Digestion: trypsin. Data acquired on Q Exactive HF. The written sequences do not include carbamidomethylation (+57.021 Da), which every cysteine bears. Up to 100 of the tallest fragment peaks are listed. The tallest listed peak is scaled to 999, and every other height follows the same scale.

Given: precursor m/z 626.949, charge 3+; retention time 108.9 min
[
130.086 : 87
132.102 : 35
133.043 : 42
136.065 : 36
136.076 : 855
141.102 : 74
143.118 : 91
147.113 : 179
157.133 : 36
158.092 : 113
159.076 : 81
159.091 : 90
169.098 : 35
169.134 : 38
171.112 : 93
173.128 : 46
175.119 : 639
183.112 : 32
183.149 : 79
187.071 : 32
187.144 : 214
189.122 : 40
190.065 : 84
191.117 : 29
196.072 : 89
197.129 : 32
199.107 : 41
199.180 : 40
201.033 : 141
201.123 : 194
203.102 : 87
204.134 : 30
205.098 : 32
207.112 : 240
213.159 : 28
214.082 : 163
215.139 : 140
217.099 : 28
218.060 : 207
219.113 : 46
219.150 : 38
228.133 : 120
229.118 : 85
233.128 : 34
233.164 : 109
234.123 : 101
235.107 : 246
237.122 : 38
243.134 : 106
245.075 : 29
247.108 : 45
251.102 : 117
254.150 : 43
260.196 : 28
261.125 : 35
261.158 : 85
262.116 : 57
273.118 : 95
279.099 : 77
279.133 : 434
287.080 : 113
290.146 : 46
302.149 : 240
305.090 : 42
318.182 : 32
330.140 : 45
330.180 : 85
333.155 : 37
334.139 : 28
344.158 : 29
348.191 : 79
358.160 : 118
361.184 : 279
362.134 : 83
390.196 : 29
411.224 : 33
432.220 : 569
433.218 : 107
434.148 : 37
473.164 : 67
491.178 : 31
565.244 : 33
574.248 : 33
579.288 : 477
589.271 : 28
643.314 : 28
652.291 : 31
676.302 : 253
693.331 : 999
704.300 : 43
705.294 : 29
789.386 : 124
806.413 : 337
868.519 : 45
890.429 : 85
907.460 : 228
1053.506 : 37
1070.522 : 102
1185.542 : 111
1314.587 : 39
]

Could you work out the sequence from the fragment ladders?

Precursor (3+) at m/z 626.949: neutral mass 1877.825 Da.

y ladder, starting at 19.018 for water plus a proton, read from the C-terminus:
y1 175.119: +156.101 = R
y2 290.146: +115.027 = D
y3 361.184: +71.038 = A
y4 432.220: +71.036 = A
y5 579.288: +147.068 = F
y6 693.331: +114.043 = N
y7 806.413: +113.082 = L/I
y8 907.460: +101.047 = T
y9 1070.522: +163.062 = Y
y10 1185.542: +115.020 = D
y11 1314.587: +129.045 = E
Interval from the last y ion to the full peptide (MH+): 564.25 = an unread stretch

b ladder from the N-terminus, baseline proton = 1.007:
b2 218.060: +217.053 = a gap that may be C(+57.02) + G (this step gives no order)
b3 305.090: +87.030 = S
b5 565.244: +260.154 = a gap that may be F + L/I (this step gives no order)

Putting the steps together: [gap 217.053]S[gap 260.154]EDYTLNFAADR. This is not a full sequence. L is written for L/I.

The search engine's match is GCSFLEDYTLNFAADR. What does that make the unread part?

Gap 217.053 -> GC[Carbamidomethyl] (217.052)
Gap 260.154 -> FL (260.152)
Its calculated mass is 1877.825 Da, and the precursor gives 1877.825.

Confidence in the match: confident
Explained peaks: 133.043 immonium C(cam); 136.076 immonium Y; 158.092 y1-NH3; 159.076 internal-AD-CO; 175.119 y1; 187.071 internal-AD; 187.144 internal-TL-CO; 190.065 a2; 191.117 internal-FA-CO; 197.129 internal-TL-H2O; 207.112 internal-SF-CO; 215.139 internal-TL; 217.099 internal-SF-H2O; 218.060 b2; 219.113 internal-FA; 228.133 internal-LN; 233.164 internal-FL-CO; 234.123 internal-NF-CO; 235.107 internal-SF; 243.134 internal-LE; 245.075 internal-ED; 251.102 internal-DY-CO; 261.158 internal-FL; 262.116 internal-NF; 273.118 y2-NH3; 279.099 internal-DY; 287.080 b3-H2O; 290.146 y2; 305.090 b3; 330.180 internal-SFL-H2O; 333.155 internal-NFA; 344.158 y3-NH3; 348.191 internal-SFL; 358.160 internal-LED; 361.184 y3; 432.220 y4; 434.148 b4-H2O; 565.244 b5; 579.288 y5; 676.302 y6-NH3; 693.331 y6; 789.386 y7-NH3; 806.413 y7; 890.429 y8-NH3; 907.460 y8; 1053.506 y9-NH3; 1070.522 y9; 1185.542 y10; 1314.587 y11